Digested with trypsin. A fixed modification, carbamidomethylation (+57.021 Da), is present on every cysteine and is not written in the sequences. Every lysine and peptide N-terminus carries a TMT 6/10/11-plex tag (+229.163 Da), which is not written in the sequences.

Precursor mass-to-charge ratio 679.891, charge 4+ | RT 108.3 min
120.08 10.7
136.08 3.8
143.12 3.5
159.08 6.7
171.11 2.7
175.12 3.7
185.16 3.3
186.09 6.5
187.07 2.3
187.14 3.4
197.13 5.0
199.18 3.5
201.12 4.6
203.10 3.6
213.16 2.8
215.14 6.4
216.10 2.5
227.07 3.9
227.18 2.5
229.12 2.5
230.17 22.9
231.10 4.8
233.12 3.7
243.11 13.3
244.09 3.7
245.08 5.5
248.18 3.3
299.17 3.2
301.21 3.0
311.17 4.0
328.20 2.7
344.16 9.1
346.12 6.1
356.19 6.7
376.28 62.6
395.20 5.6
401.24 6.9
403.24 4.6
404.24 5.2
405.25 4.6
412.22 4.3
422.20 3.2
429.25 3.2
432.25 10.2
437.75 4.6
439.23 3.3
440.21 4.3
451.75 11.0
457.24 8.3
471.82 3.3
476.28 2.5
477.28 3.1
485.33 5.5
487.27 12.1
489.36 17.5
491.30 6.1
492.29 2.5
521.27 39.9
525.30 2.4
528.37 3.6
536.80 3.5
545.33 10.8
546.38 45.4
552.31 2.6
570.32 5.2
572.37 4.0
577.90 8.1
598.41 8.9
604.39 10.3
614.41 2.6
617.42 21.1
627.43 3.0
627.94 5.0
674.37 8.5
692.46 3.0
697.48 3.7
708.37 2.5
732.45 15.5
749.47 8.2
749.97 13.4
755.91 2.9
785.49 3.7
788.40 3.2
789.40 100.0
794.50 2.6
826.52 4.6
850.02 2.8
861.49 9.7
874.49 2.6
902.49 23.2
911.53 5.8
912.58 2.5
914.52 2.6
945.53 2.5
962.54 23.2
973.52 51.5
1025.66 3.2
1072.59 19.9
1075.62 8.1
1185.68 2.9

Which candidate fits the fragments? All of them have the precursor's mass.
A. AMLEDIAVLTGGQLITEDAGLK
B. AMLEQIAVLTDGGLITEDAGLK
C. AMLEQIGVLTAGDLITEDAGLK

Candidate A. Totals of matched b and y ions: 17 for A, 12 for B and 12 for C.

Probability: 99%
Fragment ions:
376.28  y1+
489.36  y2+
546.38  y3+
617.42  y4+
732.45  y5+
861.49  y6+
962.54  y7+
1075.62  y8+
301.21  b1+
432.25  b2+
545.33  b3+
674.37  b4+
789.40  b5+
902.49  b6+
973.52  b7+
1072.59  b8+
1185.68  b9+
874.49  a6+
945.53  a7+
143.12  AV-CO internal
159.08  TG internal
171.11  AV internal
185.16  VL-CO internal
186.09  GQ internal
187.07  DA internal
187.14  LT-CO internal
197.13  LT-H2O internal
199.18  LI-CO internal
201.12  DI-CO internal
203.10  TE-CO internal
213.16  VL internal
215.14  LT internal
216.10  TGG internal
227.07  ED-H2O internal
227.18  LI internal
229.12  DI internal
231.10  TE internal
243.11  GGQ internal
244.09  DAG internal
245.08  ED internal
299.17  GQL internal
344.16  TGGQ internal
346.12  TED internal
356.19  GGQL internal
230.17  tag ion